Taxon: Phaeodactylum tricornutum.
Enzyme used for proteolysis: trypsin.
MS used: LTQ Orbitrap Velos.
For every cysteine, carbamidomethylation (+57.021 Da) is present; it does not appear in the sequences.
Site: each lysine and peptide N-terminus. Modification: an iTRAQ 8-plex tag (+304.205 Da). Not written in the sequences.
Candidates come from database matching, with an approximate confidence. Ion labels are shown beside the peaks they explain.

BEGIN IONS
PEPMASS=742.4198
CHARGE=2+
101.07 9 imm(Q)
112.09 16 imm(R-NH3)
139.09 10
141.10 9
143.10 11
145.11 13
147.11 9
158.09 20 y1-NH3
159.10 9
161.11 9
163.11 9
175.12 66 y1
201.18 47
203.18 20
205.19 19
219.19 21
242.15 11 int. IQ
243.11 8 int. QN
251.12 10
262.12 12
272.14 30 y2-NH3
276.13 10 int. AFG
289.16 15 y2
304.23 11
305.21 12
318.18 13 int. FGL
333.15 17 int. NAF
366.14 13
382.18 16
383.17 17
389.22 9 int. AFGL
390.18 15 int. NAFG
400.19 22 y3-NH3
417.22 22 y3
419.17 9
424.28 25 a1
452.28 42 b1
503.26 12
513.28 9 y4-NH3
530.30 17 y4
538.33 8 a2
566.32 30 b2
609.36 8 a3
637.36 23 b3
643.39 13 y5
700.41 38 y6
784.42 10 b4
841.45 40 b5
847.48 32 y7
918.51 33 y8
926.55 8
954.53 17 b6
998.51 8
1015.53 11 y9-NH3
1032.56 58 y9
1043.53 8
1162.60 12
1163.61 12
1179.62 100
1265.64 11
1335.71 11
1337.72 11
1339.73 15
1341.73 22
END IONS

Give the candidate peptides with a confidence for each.
FNAFGLIQNR (confidence 99%)